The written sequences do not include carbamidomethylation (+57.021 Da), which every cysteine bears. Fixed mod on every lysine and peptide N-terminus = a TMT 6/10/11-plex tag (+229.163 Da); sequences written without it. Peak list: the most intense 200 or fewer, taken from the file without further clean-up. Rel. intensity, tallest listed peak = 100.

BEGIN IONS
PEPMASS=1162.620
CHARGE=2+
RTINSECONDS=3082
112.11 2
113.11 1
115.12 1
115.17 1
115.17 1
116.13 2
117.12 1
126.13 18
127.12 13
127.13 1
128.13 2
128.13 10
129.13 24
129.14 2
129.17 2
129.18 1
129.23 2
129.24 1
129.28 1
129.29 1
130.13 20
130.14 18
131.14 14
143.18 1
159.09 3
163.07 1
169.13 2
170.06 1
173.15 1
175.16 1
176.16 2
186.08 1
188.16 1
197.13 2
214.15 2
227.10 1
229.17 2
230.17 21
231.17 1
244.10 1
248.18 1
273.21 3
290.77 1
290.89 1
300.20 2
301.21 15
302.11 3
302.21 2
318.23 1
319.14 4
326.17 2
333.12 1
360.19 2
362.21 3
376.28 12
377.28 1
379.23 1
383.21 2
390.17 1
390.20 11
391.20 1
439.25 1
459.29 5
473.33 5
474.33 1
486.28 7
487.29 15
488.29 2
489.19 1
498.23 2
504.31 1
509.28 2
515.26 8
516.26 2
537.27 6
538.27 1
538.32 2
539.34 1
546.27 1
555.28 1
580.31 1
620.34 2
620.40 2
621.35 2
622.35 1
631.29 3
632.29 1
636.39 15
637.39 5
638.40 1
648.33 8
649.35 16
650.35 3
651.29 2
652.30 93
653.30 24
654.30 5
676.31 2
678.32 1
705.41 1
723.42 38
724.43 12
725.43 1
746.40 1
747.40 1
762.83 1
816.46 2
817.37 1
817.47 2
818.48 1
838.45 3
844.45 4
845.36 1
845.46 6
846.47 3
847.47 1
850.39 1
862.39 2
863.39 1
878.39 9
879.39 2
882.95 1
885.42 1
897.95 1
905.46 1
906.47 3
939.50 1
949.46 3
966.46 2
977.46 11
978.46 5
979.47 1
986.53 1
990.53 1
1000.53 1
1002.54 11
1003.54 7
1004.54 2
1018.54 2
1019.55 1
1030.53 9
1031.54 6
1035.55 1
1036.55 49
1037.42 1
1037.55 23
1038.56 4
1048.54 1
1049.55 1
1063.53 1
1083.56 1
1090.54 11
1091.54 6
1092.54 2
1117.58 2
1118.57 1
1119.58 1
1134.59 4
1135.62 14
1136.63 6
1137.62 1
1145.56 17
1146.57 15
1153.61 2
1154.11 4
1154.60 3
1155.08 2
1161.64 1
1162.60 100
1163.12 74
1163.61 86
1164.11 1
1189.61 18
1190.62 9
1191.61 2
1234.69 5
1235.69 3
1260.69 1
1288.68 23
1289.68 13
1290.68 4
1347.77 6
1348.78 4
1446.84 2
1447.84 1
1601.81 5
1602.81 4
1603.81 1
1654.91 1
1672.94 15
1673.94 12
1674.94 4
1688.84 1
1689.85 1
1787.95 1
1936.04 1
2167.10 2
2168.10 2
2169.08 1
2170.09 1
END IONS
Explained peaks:
y1 +K: 376.28
y2 +Y: 539.34
y3 +P: 636.39
y4 +S: 723.42
y5 +D: 838.45
y6 +T: 939.50
y7 +P: 1036.55
y8 +V: 1135.62
y9 +V: 1234.69
y10 +L: 1347.77
y11 +V: 1446.84
y13 +PE: 1672.94
y14 +D: 1787.95
b1 +C: 390.20
b2 +F: 537.27
b3 +D: 652.30
b5 +PE: 878.39
b6 +V: 977.46
b7 +L: 1090.54
b8 +V: 1189.61
b9 +V: 1288.68
b12 +PTD: 1601.81
b13 +S: 1688.84
y4-H2O: 705.41
y7-H2O: 1018.54
y13-H2O: 1654.91
a1: 362.21
a2: 509.28
a5: 850.39
a6: 949.46
a9: 1260.69
parent-H2O++: 1153.61
parent-NH3++: 1154.11
int VP-CO: 169.13
int VP: 197.13
int PE: 227.10
int PEV: 326.17
int PEVL: 439.25
int PEVLV: 538.32
int PEVLVV: 637.39
cleaved tag: 230.17
reporter ion: 126.13
reporter ion: 127.12
reporter ion: 127.13
reporter ion: 128.13
reporter ion: 128.13
reporter ion: 129.13
reporter ion: 129.14
reporter ion: 130.13
reporter ion: 130.14
reporter ion: 131.14
cleaved tag M+1: 231.17
y1 M+1: 377.28
b1 M+1: 391.20
b2 M+1: 538.27
int PEVLVV M+1: 638.40
b3 M+1: 653.30
b3 M+2: 654.30
y4 M+1: 724.43
y4 M+2: 725.43
b5 M+1: 879.39
b6 M+1: 978.46
b6 M+2: 979.47
y7 M+1: 1037.55
y7 M+2: 1038.56
b7 M+1: 1091.54
b7 M+2: 1092.54
y8 M+1: 1136.63
y8 M+2: 1137.62
b8 M+1: 1190.62
b8 M+2: 1191.61
y9 M+1: 1235.69
b9 M+1: 1289.68
b9 M+2: 1290.68
y10 M+1: 1348.78
y11 M+1: 1447.84
b12 M+1: 1602.81
b12 M+2: 1603.81
y13 M+1: 1673.94
y13 M+2: 1674.94
b13 M+1: 1689.85
Interpretation: CFDPEVLVVPTDSPYK [high, 99%]
PTMs: only the fixed ones
Chemical formula: C101[13C]8H168N20[15N]2O31S
Calculated monoisotopic mass: 2323.2176 Da
Cleavages seen: 14 of 15
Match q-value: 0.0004
Source protein: Tripartite tricarboxylate transporter substrate binding protein (DQK91_02585, A0A6P1ZQS4)
Position in protein: 121-136
Protein's organism: Oceanidesulfovibrio marinus
Stretches of unproven order: P4-E5

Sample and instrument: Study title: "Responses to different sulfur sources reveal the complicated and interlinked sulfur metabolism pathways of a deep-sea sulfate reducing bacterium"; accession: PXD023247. Sample from Oceanidesulfovibrio marinus. Sample details: run type: fraction series; strain: CS1; material: cells. Digestion protease: trypsin. Note that the data were acquired on Q Exactive Plus with HCD fragmentation.